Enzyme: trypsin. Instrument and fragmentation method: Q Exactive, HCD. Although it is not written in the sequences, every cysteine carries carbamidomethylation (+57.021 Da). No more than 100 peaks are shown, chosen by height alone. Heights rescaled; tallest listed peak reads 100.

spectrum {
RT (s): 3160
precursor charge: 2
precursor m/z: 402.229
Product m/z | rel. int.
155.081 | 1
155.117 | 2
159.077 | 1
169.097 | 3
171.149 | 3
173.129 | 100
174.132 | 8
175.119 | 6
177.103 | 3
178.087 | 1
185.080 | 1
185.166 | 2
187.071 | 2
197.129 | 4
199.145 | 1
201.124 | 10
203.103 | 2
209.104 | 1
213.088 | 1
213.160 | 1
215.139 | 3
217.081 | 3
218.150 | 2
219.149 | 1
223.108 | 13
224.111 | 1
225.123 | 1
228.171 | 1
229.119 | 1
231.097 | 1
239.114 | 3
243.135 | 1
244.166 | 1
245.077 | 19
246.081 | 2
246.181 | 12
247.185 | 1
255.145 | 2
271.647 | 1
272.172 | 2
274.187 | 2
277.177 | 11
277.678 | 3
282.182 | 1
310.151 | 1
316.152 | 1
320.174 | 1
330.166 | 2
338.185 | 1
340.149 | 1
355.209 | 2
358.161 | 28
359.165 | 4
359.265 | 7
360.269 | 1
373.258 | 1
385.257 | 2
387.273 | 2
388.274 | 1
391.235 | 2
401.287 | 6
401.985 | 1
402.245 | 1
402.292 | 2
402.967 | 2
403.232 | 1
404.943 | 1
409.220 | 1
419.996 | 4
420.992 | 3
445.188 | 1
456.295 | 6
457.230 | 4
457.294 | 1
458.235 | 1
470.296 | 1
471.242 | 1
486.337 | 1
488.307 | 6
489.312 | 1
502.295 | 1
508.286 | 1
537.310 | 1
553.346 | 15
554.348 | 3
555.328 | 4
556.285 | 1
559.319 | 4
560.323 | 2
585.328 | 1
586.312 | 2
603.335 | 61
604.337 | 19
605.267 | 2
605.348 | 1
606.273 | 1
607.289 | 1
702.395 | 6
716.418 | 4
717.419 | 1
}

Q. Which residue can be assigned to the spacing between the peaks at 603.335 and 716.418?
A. The observed gap, 113.083, agrees with the residue mass of leucine or isoleucine (L/I), 113.084.

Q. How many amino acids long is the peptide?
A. Residue count: 7.

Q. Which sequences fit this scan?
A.
  SIDELVK (0.99)

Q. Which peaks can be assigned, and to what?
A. a2 173.13, a2 isotope 174.13, int LV-CO 185.17, b2 201.12, int LV 213.16, int EL-CO 215.14, int DE-CO 217.08, int EL-H2O 225.12, y2-H2O 228.17, int ID 229.12, int EL 243.14, int DE 245.08, int DE isotope 246.08, y2 246.18, y2 isotope 247.19, b3 316.15, int IDE-H2O 340.15, int IDE 358.16, int IDE isotope 359.17, y3 359.27, y3 isotope 360.27, b4 445.19, int DELV 457.23, int DELV isotope 458.24, y4-H2O 470.30, int IDEL 471.24, y4 488.31, y4 isotope 489.31, y5-H2O 585.33, y5-NH3 586.31, y5 603.34, y5 isotope 604.34, y6 716.42, y6 isotope 717.42